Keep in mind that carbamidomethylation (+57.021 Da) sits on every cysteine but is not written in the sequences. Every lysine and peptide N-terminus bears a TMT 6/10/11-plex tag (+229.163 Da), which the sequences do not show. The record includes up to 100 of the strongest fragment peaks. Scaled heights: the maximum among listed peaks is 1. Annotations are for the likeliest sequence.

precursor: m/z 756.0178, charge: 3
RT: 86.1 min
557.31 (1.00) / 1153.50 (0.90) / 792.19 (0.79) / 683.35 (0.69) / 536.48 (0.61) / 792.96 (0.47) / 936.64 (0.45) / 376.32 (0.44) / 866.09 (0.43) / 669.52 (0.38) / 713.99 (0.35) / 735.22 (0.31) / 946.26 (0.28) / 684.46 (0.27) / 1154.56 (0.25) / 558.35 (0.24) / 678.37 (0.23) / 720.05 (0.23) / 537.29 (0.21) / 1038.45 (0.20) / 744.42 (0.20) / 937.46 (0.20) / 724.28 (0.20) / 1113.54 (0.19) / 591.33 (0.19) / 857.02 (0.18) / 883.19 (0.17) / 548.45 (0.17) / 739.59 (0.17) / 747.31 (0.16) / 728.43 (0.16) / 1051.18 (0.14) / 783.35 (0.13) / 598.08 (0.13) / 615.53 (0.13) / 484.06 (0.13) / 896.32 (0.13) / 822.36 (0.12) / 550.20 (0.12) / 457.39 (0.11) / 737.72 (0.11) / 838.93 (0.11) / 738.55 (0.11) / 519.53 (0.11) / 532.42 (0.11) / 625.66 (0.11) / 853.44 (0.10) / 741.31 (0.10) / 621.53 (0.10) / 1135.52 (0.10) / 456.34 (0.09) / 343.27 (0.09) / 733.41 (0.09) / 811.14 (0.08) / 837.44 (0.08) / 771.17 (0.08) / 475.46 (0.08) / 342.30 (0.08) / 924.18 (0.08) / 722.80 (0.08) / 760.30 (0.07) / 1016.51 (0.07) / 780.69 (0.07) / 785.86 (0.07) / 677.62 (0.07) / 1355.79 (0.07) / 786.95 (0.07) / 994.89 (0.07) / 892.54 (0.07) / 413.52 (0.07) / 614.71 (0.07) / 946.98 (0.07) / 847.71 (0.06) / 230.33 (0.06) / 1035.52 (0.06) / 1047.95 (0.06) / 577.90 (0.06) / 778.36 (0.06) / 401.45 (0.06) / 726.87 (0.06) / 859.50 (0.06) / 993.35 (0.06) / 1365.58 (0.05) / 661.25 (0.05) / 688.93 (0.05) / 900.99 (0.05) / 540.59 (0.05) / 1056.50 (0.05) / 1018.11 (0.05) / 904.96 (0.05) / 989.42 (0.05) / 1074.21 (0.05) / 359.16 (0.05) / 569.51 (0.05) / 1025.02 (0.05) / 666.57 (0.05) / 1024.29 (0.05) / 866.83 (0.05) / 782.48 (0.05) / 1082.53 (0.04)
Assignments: 376.32 y1 +K | 536.48 y2 +C | 683.35 y3 +F | 342.30 y3²⁺ | 1016.51 y6 +DM(+15.99)A | 1113.54 y7 +P | 557.31 y7²⁺ | 614.71 y8²⁺ +D | 722.80 y10²⁺ +DT | 591.33 b3 +DVF | 678.37 b4 +S | 822.36 b6 +GS | 1038.45 b8 +DT | 1153.50 b9 +D | 625.66 b10²⁺ +P | 1365.58 b11 +D | 792.19 b13²⁺ +M(+15.99)A | 866.09 b14²⁺ +F | 713.99 y10-H2O²⁺ | 785.86 y12-H2O²⁺ | 1135.52 b9-H2O | 783.35 b13-H2O²⁺ | 857.02 b14-H2O²⁺ | 537.29 y2 M+1 | 684.46 y3 M+1 | 1154.56 b9 M+1
First choice: DVFSGSDTDPDM(+15.99)AFCK
P(correct): 0.99
Runners-up: none
Molecular formula: C91[13C]8H150N20[15N]2O34S2
Mass error: -0.9 ppm
Intensity explained: 49%
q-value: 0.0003
Protein: Multifunctional procollagen lysine hydroxylase and glycosyltransferase LH3 (PLOD3, O60568)
Organism: Homo sapiens
Neutral mass: 2265.032 Da

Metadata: Derived from Homo sapiens. Sample conditions: fraction: 18. The enzyme used for digestion was trypsin. Fragmentation was carried out by CID, with Orbitrap Fusion Lumos as the instrument. Fragment m/z values are accurate only to about 0.5.